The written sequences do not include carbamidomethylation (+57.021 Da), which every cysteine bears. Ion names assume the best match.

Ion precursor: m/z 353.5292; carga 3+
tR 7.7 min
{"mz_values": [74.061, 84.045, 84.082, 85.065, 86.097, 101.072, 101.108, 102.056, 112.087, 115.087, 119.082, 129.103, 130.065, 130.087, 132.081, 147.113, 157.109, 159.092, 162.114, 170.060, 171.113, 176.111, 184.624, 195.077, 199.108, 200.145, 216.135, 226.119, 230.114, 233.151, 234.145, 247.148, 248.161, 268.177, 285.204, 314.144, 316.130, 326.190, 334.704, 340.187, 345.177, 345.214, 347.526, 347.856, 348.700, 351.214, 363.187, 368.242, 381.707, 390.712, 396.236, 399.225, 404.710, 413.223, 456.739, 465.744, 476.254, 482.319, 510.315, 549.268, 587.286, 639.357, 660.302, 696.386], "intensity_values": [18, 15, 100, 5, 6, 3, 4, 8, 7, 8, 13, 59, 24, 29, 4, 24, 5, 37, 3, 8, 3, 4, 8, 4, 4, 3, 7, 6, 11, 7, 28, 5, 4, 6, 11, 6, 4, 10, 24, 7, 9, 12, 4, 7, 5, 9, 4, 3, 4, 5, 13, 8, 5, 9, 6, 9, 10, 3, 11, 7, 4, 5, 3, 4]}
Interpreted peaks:
147.113	y1+ +K
74.061	y1++
234.145	y2+ +S
363.187	y3+ +E
549.268	y4+ +W
285.204	b2+ +RK
510.315	b4+ +PQ
348.700	b5++ +W
413.223	b6++ +E
456.739	b7++ +S
129.103	y1-H2O+
130.087	y1-NH3+
216.135	y2-H2O+
345.177	y3-H2O+
660.302	y5-NH3+
268.177	b2-NH3+
247.148	b4-NH3++
340.187	b5-NH3++
404.710	b6-NH3++
482.319	a4+
347.526	p-H2O+++
347.856	p-NH3+++
84.045	imm(E-H2O)
84.082	imm(K-NH3)
101.072	imm(Q)
101.108	imm(K)
102.056	imm(E)
112.087	imm(R-NH3)
159.092	imm(W)
Assignment: RKPQWESK 0.99
Precursor error: -1.0 ppm; Matched intensity: 63%; Bond coverage: 5 of 7

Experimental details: The digestion used trypsin. Fragmentation type: HCD.